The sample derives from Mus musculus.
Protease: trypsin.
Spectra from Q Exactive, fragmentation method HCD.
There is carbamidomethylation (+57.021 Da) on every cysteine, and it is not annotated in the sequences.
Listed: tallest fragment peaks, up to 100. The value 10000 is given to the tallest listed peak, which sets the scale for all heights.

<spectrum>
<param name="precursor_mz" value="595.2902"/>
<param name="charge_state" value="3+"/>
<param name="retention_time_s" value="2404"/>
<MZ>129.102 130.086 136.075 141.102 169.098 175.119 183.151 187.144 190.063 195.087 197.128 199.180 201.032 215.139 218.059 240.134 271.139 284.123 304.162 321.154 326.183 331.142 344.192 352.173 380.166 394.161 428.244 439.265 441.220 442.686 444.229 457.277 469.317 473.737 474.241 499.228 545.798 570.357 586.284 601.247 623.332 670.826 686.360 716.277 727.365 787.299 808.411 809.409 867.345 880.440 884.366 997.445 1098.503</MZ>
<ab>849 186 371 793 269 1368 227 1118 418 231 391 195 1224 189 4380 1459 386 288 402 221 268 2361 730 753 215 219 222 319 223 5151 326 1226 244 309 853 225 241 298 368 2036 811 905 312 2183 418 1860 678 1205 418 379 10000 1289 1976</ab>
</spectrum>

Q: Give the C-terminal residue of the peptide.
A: Arginine, symbol R.

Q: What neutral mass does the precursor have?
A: In daltons, 1782.849, from (m/z − 1.00728) × 3.

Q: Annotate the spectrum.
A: 175.119: y1 | 304.162: y2 | 441.220: y3 | 601.247: y4 | 716.277: y5 | 394.161: y6++ | 884.366: y7 | 442.686: y7++ | 997.445: y8 | 499.228: y8++ | 1098.503: y9 | 670.826: y10++ | 727.365: y11++ | 218.059: b2 | 331.142: b3 | 444.229: b4 | 686.360: b5 | 867.345: y7-NH3 | 190.063: a2 | 141.102: PA-CO internal | 169.098: PA internal | 187.144: TL-CO internal | 197.128: TL-H2O internal | 215.139: TL internal | 284.123: PAD internal | 326.183: K[GG]T-H2O internal | 344.192: K[GG]T internal | 439.265: LK[GG]T-H2O internal | 457.277: LK[GG]T internal | 570.357: LLK[GG]T internal

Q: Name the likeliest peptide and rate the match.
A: GCLLK[GG]TLPADCHER
Confidence: 99%

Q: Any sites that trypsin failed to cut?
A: There are none.